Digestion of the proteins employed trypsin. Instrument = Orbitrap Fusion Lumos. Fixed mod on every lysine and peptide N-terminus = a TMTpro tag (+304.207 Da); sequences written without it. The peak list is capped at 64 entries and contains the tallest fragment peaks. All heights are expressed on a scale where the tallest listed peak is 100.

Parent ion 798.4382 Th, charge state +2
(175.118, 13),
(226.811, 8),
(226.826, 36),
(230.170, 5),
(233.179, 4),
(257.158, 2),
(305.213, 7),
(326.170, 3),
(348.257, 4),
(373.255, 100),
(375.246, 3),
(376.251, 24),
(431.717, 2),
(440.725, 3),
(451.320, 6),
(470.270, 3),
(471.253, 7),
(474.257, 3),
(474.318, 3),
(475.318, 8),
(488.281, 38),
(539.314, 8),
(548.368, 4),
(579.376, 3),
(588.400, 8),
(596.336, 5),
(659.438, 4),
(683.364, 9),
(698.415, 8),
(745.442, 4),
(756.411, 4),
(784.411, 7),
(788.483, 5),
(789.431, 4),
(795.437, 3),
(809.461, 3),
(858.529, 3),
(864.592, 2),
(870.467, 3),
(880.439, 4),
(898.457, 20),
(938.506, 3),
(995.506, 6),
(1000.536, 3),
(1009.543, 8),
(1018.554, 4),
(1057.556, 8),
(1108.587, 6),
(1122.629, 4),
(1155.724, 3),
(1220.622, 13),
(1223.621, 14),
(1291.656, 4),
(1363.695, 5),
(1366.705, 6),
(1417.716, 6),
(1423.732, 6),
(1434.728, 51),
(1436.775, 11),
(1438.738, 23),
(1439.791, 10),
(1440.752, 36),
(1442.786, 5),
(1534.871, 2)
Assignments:
175.118 → y1
257.158 → y2-NH3
305.213 → tag ion
326.170 → PIN(deam) internal
348.257 → a1
373.255 → y3
376.251 → b1
470.270 → y4-H2O
471.253 → y4-NH3
488.281 → y4
539.314 → b2
596.336 → b3
683.364 → b4
698.415 → y6
784.411 → b5
789.431 → p-H2O^2
795.437 → y7-NH3
880.439 → b6-H2O
898.457 → b6
995.506 → b7
1000.536 → y9
1057.556 → y10
1108.587 → b8
1220.622 → y11
1223.621 → b9
Possible peptides:
1. AYGSTNPIN(deam)VVR	0.99
Modified residues: deamidation on N9
Calculated mass: 1594.8640 Da
Mass error: -1.3 ppm
Explained intensity: 51%
Bonds covered: 10 of 11
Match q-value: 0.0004
Measured neutral mass: 1594.862 Da
Order not shown by the fragments: none